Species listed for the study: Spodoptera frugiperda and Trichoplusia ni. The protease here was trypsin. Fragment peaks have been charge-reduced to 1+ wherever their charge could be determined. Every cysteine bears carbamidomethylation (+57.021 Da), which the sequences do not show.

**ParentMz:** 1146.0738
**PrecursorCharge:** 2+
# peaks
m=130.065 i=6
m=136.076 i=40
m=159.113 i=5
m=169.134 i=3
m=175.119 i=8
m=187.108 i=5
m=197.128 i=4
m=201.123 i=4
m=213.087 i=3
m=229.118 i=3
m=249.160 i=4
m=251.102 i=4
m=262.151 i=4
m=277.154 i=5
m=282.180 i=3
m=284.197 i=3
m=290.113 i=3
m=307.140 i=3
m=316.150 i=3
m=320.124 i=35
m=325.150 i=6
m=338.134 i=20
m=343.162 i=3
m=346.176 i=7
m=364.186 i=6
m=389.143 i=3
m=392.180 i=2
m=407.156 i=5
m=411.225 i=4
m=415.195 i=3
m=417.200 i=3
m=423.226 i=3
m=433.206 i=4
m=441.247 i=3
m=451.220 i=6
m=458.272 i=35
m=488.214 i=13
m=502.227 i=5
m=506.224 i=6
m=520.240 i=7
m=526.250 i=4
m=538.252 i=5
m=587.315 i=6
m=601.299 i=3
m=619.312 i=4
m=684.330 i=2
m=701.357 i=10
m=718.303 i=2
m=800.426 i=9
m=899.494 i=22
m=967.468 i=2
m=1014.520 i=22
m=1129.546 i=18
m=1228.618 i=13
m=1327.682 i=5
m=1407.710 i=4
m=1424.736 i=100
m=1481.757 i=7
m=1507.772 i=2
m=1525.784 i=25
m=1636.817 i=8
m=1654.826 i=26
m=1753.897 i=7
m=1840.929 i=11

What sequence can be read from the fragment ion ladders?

With m/z 1146.0738 and charge 2+, the precursor has a neutral mass of 2290.133 Da.

y-ion series, C-terminus onward, starting at 19.018 (water plus a proton):
y1 175.119: +156.101 = R
y2 262.151: +87.032 = S
y4 458.272: +196.121 = a gap that may be P + V (this step gives no order)
y5 587.315: +129.043 = E
y6 701.357: +114.042 = N
y7 800.426: +99.069 = V
y8 899.494: +99.068 = V
y9 1014.520: +115.026 = D
y10 1129.546: +115.026 = D
y11 1228.618: +99.072 = V
y12 1327.682: +99.064 = V
y13 1424.736: +97.054 = P
y14 1525.784: +101.048 = T
y15 1654.826: +129.042 = E
y16 1753.897: +99.071 = V
y17 1840.929: +87.032 = S
What remains between the final y ion and the whole peptide (MH+)? 450.21 = residues left unassigned

The b ladder begins at 1.007 (a proton) and is read from the N-terminus:
b ion 338.134: +337.127 = residues left unassigned
b ion 451.220: +113.086 = L/I
b ion 538.252: +87.032 = S

So far the sequence reads (337.127 Da)LSVETPVVDDVVNE(196.121 Da)SR, with masses in place of the unread parts. Leu and Ile weigh the same, so both are written L.

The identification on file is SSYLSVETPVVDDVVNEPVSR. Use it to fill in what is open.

337.127 = SSY (calculated 337.127)
196.121 = PV (calculated 196.121)
Calculated mass 2290.133 Da; observed 2290.133 Da.

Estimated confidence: 0.98
Labelled peaks: [(136.076, "Imm-Y"), (159.113, "internal SV-CO"), (169.134, "internal PV-CO"), (175.119, "y1"), (187.108, "internal SV"), (197.128, "internal PV"), (201.123, "internal LS"), (229.118, "internal VE"), (249.160, "internal YL-CO"), (251.102, "internal SY"), (262.151, "y2"), (277.154, "internal YL"), (316.150, "internal SVE"), (320.124, "b3-H2O"), (325.150, "internal VNE-H2O"), (338.134, "b3"), (343.162, "internal VNE"), (346.176, "internal SYL-H2O"), (364.186, "internal SYL"), (411.225, "internal PVVD"), (417.200, "internal SVET"), (423.226, "a4"), (433.206, "b4-H2O"), (441.247, "y4-NH3"), (451.220, "b4"), (458.272, "y4"), (520.240, "b5-H2O"), (526.250, "internal PVVDD"), (538.252, "b5"), (587.315, "y5"), (619.312, "b6-H2O"), (684.330, "y6-NH3"), (701.357, "y6"), (800.426, "y7"), (899.494, "y8"), (1014.520, "y9"), (1129.546, "y10"), (1228.618, "y11"), (1327.682, "y12"), (1407.710, "y13-NH3"), (1424.736, "y13"), (1507.772, "y14-H2O"), (1525.784, "y14"), (1636.817, "y15-H2O"), (1654.826, "y15"), (1753.897, "y16"), (1840.929, "y17")]